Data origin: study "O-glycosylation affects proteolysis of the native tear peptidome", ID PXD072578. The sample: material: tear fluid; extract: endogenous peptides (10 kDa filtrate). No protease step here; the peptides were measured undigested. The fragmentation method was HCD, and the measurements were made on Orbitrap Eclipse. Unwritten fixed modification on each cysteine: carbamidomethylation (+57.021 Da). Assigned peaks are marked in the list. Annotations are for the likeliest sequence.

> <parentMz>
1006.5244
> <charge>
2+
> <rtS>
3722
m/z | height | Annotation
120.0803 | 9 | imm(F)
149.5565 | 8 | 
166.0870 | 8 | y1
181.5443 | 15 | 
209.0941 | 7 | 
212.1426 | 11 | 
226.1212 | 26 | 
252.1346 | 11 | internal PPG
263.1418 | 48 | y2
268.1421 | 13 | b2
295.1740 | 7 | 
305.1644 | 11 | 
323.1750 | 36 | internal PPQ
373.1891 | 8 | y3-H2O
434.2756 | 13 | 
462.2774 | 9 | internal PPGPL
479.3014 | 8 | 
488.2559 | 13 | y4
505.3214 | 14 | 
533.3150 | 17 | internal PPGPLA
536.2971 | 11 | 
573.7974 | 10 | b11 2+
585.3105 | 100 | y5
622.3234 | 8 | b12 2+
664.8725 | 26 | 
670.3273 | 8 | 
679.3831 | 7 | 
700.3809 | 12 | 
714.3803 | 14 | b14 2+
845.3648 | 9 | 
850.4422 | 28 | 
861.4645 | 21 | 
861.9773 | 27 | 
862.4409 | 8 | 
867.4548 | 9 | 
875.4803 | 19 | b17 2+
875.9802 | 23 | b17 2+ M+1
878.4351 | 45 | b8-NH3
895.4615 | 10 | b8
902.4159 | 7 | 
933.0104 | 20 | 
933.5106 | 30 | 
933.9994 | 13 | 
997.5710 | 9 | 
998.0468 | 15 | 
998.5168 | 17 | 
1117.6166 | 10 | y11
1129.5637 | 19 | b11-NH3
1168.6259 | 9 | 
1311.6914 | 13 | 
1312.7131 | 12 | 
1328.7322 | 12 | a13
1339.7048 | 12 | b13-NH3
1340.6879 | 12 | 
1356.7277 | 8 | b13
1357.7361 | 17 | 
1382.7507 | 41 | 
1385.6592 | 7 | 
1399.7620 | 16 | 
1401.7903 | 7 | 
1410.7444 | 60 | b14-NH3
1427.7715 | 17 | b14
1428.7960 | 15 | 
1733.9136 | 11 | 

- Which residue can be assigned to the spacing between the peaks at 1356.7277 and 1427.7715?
  For a gap of 71.0438, the match is alanine (A), with residue mass 71.0371.

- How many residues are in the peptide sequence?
  19 residues in total.

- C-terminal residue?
  F, that is, phenylalanine.

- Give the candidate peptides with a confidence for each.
  #1 (pyro)-QRGPRGPYPPGPLAPPQPF (99%)

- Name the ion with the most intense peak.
  The annotation at m/z 585.3105 is y5, which stands for the last 5 residues (PPQPF), charge 1+.